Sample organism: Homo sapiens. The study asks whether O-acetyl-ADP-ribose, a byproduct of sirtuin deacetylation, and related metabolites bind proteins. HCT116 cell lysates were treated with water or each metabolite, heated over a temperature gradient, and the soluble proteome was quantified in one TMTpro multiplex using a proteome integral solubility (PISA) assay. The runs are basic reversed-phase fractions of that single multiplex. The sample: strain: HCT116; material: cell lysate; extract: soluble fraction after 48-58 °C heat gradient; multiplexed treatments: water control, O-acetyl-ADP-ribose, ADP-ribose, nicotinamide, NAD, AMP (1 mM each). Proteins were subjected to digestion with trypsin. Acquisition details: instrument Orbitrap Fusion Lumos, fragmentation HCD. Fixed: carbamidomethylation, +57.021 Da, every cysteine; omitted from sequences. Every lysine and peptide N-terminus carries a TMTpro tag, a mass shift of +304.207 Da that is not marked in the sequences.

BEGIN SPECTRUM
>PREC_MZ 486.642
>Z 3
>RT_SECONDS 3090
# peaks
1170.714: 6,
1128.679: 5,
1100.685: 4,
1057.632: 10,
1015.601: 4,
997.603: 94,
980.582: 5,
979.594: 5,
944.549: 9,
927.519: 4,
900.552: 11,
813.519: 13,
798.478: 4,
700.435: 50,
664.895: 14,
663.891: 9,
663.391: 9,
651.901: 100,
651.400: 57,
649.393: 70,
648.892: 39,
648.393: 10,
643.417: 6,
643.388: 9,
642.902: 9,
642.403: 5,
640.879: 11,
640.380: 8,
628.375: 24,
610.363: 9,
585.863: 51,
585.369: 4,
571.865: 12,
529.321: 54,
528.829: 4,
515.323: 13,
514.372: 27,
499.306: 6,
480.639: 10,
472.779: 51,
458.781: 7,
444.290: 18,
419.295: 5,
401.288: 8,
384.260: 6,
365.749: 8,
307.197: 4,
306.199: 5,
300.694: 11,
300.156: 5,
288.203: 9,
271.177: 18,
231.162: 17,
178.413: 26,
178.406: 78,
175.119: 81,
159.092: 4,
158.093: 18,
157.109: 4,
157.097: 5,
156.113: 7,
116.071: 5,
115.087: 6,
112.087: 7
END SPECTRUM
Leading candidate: RPSLGELLLR
Chance of being right: 99%
Competing matches: none found
Chemical formula: C59[13C]7H117N17[15N]2O17
Explained intensity: 51%
Backbone bonds with an ion: 9 of 9
Explained peaks:
112.087	imm(R-NH3)
157.109	y1-H2O
158.093	y1-NH3
175.119	y1
231.162	b1++
271.177	y2-NH3
288.203	y2
300.156	int LGE
384.260	y3-NH3
401.288	y3
472.779	b6++
480.639	prec-H2O+++
499.306	y9++
514.372	y4
529.321	b7++
585.863	b8++
628.375	b3-NH3
642.403	b9++
643.417	y5
700.435	y6
798.478	b5-NH3
813.519	y7
900.552	y8
927.519	b6-NH3
944.549	b6
979.594	y9-H2O
980.582	y9-NH3
997.603	y9
1057.632	b7
1170.714	b8